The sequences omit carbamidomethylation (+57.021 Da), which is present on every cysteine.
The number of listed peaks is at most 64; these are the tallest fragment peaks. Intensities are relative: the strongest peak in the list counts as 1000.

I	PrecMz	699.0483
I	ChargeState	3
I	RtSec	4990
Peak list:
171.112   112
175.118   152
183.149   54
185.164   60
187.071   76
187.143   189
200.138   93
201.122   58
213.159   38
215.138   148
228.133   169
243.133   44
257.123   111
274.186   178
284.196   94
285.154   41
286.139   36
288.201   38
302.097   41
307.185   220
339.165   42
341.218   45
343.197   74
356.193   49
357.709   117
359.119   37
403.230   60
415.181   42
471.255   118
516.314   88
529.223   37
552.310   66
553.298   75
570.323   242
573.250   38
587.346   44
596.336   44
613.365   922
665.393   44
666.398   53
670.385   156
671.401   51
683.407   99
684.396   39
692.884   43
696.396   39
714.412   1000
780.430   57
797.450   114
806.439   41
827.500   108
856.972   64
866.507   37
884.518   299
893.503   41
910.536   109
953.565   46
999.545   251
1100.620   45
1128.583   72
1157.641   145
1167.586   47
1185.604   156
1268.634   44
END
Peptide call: TLQQVINLGEDGITPLEVR, probability 99%
Modifications: none | Formula: C91H155N25O31 | Calculated mass: 2094.1321 Da | Intensity explained: 83% | Bonds covered: 17 of 18 | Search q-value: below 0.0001
Fragment matches:
714.412	y6
613.365	y5
884.518	y8
999.545	y9
570.323	b5
307.185	y5 2+
187.143	a2
274.186	y2
228.133	QV internal
1185.604	y11
175.118	y1
215.138	b2
471.255	b4
357.709	y6 2+
797.450	b7
257.123	QQ internal
910.536	b8
827.500	y7
683.407	b6
200.138	QV-CO internal
516.314	y4
187.071	GE internal
553.298	b5-NH3
343.197	b3
1128.583	y10
552.310	b5-H2O
185.164	VI-CO internal
403.230	y3
780.430	b7-NH3
356.193	QQV internal
341.218	QVI internal
1268.634	b12
243.133	LE internal
665.393	b6-H2O
596.336	y5-NH3
415.181	LGED internal
893.503	b8-NH3
285.154	NLG internal
302.097	GED internal
696.396	y6-H2O
213.159	VI internal
359.119	GEDG internal
866.507	y8-H2O
286.139	DGI internal
Probably co-isolated: VAIVTGGLGGIGFSTVQHLLR/3 at m/z 699.07, with b2 171.112, b3 284.196, y2 288.201, y5 666.398, y9 1100.620, y10 1157.641

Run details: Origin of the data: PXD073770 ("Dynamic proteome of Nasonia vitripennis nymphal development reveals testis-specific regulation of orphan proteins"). Organism(s): Nasonia vitripennis. For digestion, trypsin was used. Analysis was carried out on Q Exactive HF.